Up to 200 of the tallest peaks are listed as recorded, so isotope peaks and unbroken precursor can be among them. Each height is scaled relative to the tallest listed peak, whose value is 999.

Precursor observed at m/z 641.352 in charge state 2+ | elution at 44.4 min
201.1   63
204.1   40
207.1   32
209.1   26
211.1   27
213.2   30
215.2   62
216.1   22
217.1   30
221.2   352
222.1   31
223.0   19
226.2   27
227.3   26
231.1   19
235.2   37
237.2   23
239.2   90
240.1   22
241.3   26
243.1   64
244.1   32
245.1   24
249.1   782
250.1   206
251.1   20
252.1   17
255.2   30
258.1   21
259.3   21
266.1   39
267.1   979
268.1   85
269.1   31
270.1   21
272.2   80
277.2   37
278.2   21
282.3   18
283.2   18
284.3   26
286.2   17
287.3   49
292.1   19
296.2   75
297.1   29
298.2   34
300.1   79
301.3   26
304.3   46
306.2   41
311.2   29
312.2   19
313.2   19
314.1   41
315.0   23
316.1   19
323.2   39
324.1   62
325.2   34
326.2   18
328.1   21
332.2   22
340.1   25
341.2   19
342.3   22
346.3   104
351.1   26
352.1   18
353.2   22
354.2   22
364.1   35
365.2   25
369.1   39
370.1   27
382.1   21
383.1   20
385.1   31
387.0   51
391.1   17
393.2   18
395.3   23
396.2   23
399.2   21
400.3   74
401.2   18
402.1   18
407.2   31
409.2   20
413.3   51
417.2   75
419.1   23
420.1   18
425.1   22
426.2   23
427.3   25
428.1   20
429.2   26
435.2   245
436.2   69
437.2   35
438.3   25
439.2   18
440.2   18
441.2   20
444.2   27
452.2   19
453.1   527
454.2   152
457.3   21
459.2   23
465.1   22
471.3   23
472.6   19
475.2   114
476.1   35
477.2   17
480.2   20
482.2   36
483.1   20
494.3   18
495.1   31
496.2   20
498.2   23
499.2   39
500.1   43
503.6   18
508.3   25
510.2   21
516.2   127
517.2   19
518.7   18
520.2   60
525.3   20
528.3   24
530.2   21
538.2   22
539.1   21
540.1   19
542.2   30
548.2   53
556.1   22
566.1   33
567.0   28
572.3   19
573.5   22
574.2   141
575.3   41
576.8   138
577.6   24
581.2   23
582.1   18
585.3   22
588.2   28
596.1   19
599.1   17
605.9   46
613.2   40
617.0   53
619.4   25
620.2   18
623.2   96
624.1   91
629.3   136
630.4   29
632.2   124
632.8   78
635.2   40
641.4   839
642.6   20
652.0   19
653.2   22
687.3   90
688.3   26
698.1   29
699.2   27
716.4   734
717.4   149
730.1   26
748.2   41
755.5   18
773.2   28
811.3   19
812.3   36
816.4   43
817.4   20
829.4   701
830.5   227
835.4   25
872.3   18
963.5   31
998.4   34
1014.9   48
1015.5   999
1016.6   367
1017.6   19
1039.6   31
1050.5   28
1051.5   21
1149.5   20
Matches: {"EHWISIVLER": "almost certain"}
Mods: none
Calculated monoisotopic mass: 1280.6877 Da
Explained intensity: 50%
Bonds covered: 7 of 9
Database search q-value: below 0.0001
Source protein: Uncharacterized protein YyaQ (yyaQ, P37507)
Order not shown by the fragments: L8-R10
Ion assignments: 417.2 -> y3 | 516.2 -> y4 | 629.3 -> y5 | 716.4 -> y6 | 829.4 -> y7 | 1015.5 -> y8 | 576.8 -> y9++ | 267.1 -> b2 | 453.1 -> b3 | 653.2 -> b5 | 249.1 -> b2-H2O | 435.2 -> b3-H2O | 548.2 -> b4-H2O | 635.2 -> b5-H2O | 239.2 -> a2 | 425.1 -> a3 | 538.2 -> a4 | 632.2 -> precursor-H2O++ | 436.2 -> b3-H2O iso1 | 454.2 -> b3 iso1 | 517.2 -> y4 iso1 | 630.4 -> y5 iso1 | 717.4 -> y6 iso1 | 830.5 -> y7 iso1 | 1016.6 -> y8 iso1

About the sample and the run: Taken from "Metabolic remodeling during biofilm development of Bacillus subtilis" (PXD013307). The origin of the sample is Bacillus subtilis subsp. subtilis NCIB 3610 = ATCC 6051 = DSM 10. Sample details: strain: NCIB 3610; material: pellicle biofilm cells; time: 32 h. Enzyme: trypsin. MS2 fragmentation method: HCD. Fragment tolerance: 0.5 m/z.